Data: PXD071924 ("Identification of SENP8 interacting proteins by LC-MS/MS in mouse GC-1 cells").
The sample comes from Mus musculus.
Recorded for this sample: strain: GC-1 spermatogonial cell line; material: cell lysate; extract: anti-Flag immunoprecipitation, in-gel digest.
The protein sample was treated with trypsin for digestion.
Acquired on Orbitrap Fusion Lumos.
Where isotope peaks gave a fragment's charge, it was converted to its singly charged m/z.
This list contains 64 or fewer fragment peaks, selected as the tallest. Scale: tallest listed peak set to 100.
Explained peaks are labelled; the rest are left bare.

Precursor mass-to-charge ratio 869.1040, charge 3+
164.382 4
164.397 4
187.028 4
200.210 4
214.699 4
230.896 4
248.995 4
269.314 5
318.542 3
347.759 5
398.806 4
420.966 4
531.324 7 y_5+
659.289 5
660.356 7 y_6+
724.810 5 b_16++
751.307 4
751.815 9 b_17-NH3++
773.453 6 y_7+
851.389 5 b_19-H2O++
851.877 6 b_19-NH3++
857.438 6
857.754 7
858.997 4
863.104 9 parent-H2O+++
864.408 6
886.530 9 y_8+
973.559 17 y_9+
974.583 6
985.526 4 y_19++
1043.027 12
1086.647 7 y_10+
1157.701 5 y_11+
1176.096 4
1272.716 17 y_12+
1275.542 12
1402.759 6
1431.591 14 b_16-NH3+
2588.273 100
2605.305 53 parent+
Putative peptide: QGAAGHGGGSSLSHEDALSLLEGLVSR (prob. 0.90)
Theoretical neutral mass: 2604.2892 Da
Cleavages seen: 9 of 26
Precursor neutral mass: 2604.290 Da